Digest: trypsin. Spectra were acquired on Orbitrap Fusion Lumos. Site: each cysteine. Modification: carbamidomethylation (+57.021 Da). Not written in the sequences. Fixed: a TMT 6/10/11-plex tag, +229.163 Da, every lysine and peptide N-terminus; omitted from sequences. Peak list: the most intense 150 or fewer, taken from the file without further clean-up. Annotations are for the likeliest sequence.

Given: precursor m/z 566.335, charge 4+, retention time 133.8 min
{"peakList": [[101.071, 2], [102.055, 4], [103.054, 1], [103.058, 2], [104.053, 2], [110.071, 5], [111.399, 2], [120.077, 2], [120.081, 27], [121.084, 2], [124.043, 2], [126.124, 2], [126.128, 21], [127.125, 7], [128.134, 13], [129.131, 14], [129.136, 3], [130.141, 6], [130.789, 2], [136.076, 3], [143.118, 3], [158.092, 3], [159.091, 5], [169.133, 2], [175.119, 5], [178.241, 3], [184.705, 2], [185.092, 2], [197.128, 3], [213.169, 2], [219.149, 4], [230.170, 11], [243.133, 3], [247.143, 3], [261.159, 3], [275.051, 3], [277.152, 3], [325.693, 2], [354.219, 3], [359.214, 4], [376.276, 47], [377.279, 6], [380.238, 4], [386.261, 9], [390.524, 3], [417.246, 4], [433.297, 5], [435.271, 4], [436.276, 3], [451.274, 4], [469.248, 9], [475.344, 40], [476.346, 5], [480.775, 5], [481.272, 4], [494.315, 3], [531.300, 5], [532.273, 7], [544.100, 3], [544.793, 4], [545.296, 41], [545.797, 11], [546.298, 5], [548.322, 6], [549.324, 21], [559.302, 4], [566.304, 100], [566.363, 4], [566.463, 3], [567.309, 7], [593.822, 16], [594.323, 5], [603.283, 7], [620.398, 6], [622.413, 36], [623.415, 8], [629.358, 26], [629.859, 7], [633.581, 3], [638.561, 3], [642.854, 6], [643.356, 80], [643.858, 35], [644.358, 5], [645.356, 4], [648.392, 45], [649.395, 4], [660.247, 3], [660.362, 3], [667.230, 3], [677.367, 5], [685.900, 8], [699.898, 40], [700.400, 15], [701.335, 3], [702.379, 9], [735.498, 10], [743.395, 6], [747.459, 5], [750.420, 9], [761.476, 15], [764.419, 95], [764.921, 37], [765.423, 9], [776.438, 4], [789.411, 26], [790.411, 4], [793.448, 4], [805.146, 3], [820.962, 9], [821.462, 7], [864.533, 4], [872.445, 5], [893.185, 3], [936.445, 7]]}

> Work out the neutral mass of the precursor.
That works out to 2261.311 Da: (m/z − 1.00728) × 4.

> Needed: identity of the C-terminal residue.
The residue is lysine (K).

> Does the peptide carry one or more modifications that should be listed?
No, none.

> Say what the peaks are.
- 102.055: Imm-E
- 120.081: Imm-F
- 121.084: Imm-F M+1
- 126.124: reporter
- 126.128: reporter
- 127.125: reporter
- 128.134: reporter
- 129.131: reporter
- 129.136: reporter
- 130.141: reporter
- 169.133: int(PV-CO)
- 197.128: int(PV)
- 219.149: int(FV-CO)
- 230.170: intact tag
- 243.133: int(IE)
- 247.143: int(FV)
- 261.159: int(LF)
- 359.214: b1
- 376.276: y1
- 377.279: y1 M+1
- 475.344: y2
- 476.346: y2 M+1
- 480.775: b4++
- 481.272: b4++ M+1
- 545.296: b5++
- 545.797: b5++ M+1
- 546.298: b5++ M+2
- 593.822: b6++
- 594.323: b6++ M+1
- 603.283: b3
- 622.413: y3
- 623.415: y3 M+1
- 643.356: b7++
- 643.858: b7++ M+1
- 644.358: b7++ M+2
- 699.898: b8++
- 700.400: b8++ M+1
- 735.498: y4
- 764.419: b9++
- 764.921: b9++ M+1
- 765.423: b9++ M+2
- 820.962: b10++
- 821.462: b10++ M+1
- 864.533: y5

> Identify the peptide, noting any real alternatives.
EEDKEPVIELFVK
Posterior probability: 0.99

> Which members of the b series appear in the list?
b1, b3, b4, b5, b6, b7, b8, b9 and b10.

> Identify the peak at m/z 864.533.
That peak, m/z 864.533, is y5: the last 5 residues (ELFVK), charge 1+.

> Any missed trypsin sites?
1 in total, after K4.